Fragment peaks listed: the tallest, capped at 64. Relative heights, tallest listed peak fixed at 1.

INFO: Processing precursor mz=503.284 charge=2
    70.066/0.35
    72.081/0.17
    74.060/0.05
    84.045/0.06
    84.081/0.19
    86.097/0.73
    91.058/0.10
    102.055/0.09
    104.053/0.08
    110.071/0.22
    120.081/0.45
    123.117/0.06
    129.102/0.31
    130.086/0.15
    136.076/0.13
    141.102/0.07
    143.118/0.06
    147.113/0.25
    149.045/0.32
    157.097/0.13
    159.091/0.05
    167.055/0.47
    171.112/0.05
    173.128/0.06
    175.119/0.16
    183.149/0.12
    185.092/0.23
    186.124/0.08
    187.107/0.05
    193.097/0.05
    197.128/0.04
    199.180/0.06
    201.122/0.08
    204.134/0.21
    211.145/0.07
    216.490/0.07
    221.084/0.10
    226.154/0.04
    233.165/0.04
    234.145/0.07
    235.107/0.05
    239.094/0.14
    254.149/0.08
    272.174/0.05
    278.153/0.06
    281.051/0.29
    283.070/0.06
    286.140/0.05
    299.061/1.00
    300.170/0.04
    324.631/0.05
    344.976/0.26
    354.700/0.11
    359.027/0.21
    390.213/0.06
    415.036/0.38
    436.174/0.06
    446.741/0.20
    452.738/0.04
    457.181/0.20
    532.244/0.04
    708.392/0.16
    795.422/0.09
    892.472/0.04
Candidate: IPSPYTLSK
P(correct): 0.99
Runners-up: nothing close
Share of listed intensity explained: 31%
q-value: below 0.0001
Taxon: Mus musculus
Observed mass: 1004.553 Da
Order taken from the database: P4-L7
Peak labels:
70.066	imm. P
74.060	imm. T
84.081	imm. K-NH3
86.097	imm. L/I
129.102	y1-H2O
130.086	y1-NH3
136.076	imm. Y
147.113	y1
183.149	a2
211.145	b2
234.145	y2
354.700	y6++
446.741	y8++
708.392	y6
795.422	y7
892.472	y8

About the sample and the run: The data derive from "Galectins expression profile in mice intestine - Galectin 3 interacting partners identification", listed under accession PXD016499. Organism: Mus musculus. Conditions of this sample: strain: C57BL/6; material: jejunum enterocytes. enzyme=trypsin. These are HCD spectra.